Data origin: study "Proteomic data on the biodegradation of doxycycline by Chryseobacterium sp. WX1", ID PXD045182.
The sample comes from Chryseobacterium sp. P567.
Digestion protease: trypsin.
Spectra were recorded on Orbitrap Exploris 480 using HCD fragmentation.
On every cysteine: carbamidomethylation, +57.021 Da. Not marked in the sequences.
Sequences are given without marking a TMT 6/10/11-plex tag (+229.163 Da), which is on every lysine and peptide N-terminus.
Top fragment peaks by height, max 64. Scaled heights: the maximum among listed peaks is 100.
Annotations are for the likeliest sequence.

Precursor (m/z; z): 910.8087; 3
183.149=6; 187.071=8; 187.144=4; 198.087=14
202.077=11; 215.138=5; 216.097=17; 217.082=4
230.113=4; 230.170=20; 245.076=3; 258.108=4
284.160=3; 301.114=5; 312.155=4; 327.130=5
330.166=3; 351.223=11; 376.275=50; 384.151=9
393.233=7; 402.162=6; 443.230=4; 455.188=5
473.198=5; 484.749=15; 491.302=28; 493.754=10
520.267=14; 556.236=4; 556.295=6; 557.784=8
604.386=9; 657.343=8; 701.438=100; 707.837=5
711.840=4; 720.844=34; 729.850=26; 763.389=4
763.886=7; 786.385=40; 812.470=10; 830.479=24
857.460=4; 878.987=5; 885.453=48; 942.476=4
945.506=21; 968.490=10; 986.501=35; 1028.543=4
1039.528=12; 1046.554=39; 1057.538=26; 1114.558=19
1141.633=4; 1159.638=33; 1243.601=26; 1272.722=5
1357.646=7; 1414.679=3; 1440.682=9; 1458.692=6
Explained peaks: 376.275 [y1], 491.302 [y2], 604.386 [y3], 701.438 [y4], 351.223 [y4++], 830.479 [y5], 945.506 [y6], 1046.554 [y7], 1159.638 [y8], 1272.722 [y9], 393.233 [b1], 556.295 [b2], 657.343 [b3], 786.385 [b4], 885.453 [b5], 986.501 [b6], 1057.538 [b7], 1114.558 [b8], 1243.601 [b9], 1357.646 [b10], 1458.692 [b11], 812.470 [y5-H2O], 1028.543 [y7-H2O], 1141.633 [y8-H2O], 968.490 [b6-H2O], 1039.528 [b7-H2O], 1440.682 [b11-H2O], 857.460 [a5], 187.071 [internal GE], 187.144 [internal TI-CO], 198.087 [internal NT-H2O], 215.138 [internal TI], 216.097 [internal NT], 217.082 [internal TD], 230.113 [internal TAG], 245.076 [internal DE], 258.108 [internal AGE], 301.114 [internal GEN], 312.155 [internal TEV-H2O], 330.166 [internal TEV], 402.162 [internal GENT], 230.170 [intact tag]
Top candidate: YYTEVTAGENTIITDEPIDK
Confidence: confident, 99%
Modifications: only the fixed ones | Formula: C116[13C]8H194N24[15N]2O42 | Calculated mass: 2729.4053 Da | Precursor error: -0.4 ppm | Matched intensity: 79% | Bond coverage: 19 of 19 | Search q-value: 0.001 | Measured neutral mass: 2729.404 Da